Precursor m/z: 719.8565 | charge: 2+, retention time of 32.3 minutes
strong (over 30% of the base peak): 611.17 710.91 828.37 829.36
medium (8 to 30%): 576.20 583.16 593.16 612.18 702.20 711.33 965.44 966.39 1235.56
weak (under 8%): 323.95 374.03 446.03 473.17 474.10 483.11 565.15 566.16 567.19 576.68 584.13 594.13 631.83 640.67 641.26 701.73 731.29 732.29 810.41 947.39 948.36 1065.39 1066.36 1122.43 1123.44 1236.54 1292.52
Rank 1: GTEWHPGSNVGLGK
Confidence: high
Modifications: none
Molecular formula: C63H95N19O20
Calculated monoisotopic mass: 1437.7001 Da
Mass error: -1.1 ppm
Explained intensity: 81%
Bond coverage: 10 of 13
From protein: Large ribosomal subunit protein bL27 (rpmA, B5ZUD9)
Neutral mass: 1437.698 Da
Stretches of unproven order: G1-T2, G7-N9
Fragment annotation:
* 446.03 = a4+
* 473.17 = y5+
* 474.10 = b4+
* 483.11 = y10++
* 576.20 = y11++
* 583.16 = a5+
* 593.16 = b5-H2O+
* 611.17 = b5+
* 612.18 = b5+ M+1
* 640.67 = y12++
* 710.91 = parent-H2O++
* 731.29 = y8+
* 732.29 = y8+ M+1
* 810.41 = y9-H2O+
* 828.37 = y9+
* 829.36 = y9+ M+1
* 947.39 = y10-H2O+
* 965.44 = y10+
* 1065.39 = b10+
* 1066.36 = b10+ M+1
* 1122.43 = b11+
* 1123.44 = b11+ M+1
* 1235.56 = b12+
* 1236.54 = b12+ M+1
* 1292.52 = b13+

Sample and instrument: Species of origin: Rhizobium cf. leguminosarum. Sample details: material: whole cell lysate; treatment: sulfoquinovose. The protease here was trypsin. The instrument was LTQ Orbitrap Elite, and the fragmentation method was CID. Fragment masses are of low resolution, good to about 0.5 m/z.